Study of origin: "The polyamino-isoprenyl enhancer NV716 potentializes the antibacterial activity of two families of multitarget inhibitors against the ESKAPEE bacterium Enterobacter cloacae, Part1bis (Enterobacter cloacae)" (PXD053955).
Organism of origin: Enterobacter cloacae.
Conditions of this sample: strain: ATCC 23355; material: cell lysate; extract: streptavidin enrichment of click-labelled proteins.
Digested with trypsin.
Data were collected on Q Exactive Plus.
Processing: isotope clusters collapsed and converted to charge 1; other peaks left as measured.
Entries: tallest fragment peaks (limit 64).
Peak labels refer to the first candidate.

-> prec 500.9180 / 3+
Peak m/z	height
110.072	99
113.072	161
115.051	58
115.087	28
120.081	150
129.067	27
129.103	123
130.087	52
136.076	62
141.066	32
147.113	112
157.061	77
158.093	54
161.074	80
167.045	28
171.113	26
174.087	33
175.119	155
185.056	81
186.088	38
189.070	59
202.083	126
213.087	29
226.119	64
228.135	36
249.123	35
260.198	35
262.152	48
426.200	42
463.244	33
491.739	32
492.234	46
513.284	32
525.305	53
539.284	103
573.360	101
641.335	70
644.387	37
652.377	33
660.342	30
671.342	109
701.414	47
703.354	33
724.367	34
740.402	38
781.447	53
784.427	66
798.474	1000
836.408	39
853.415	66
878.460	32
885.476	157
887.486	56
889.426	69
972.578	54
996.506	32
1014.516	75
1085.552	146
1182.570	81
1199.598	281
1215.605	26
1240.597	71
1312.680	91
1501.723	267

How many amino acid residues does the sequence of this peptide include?
Residues: 13.

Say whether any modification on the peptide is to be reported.
Yes, namely carbamidomethylation on C11.

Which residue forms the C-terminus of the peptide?
R = arginine.

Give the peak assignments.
{"y1+ +R": 175.119, "y3+ +C[+57.0215]K": 463.244, "y5+ +AH": 671.342, "y6+ +L": 784.427, "y7+ +T": 885.476, "y8+ +E": 1014.516, "y9+ +A": 1085.552, "y10+ +N": 1199.598, "y11+ +I": 1312.680, "b2+ +GM": 189.070, "y1-NH3+": 158.093, "y8-H2O+": 996.506, "y10-NH3+": 1182.570, "a2+": 161.074, "imm. H": 110.072}

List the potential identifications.
1. GMINAETLAHC[+57.0215]KR 0.99

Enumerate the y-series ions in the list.
y1, y3, y5, y6, y7, y8, y9, y10 and y11.

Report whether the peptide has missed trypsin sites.
Cleavage was missed after K12, for a total of 1.

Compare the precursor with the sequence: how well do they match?
A theoretical m/z of 500.9185 puts the error at -1.0 ppm.

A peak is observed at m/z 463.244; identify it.
At m/z 463.244 the ion is y3+, which denotes the last 3 residues (CKR), charge 1+.